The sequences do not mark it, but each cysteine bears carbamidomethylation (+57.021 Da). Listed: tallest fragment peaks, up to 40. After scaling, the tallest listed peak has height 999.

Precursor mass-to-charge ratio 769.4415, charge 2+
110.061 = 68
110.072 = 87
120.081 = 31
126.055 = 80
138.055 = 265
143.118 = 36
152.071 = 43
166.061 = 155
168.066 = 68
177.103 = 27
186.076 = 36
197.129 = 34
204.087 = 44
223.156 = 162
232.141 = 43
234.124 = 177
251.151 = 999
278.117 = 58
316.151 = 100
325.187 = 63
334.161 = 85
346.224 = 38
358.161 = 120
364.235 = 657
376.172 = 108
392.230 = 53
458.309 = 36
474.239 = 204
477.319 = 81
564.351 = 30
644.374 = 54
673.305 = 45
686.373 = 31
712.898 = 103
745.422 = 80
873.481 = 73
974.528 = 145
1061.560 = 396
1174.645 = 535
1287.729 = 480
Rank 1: LHILSTQTGELLGR
Assignment confidence: confident
PTMs: none
Monoisotopic mass: 1536.8624 Da
Mass error: +3.9 ppm
Explained intensity: 67%
Backbone bonds with an ion: 10 of 13
From protein: Outer membrane protein assembly factor BamB (bamB, Q5X521)
Location: 338-351
Taxon: Legionella pneumophila
Precursor neutral mass: 1536.868 Da
Termini: one end was not made by the enzyme
Order not fixed by the main ion series: G9-E10, G13-R14
Marked peaks: y2 at 232.141, y4 at 458.309, y6 at 644.374, y7 at 745.422, y8 at 873.481, y9 at 974.528, y10 at 1061.560, y11 at 1174.645, y12 at 1287.729, y13(2+) at 712.898, b2 at 251.151, b3 at 364.235, b4 at 477.319, b5 at 564.351, b3-H2O at 346.224, a2 at 223.156, immonium H at 110.072

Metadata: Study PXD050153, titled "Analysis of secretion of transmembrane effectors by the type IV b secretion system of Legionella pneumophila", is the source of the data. The sample is from Legionella pneumophila. Peptides were produced with trypsin as the protease. MS2 spectra: HCD, acquired on Q Exactive.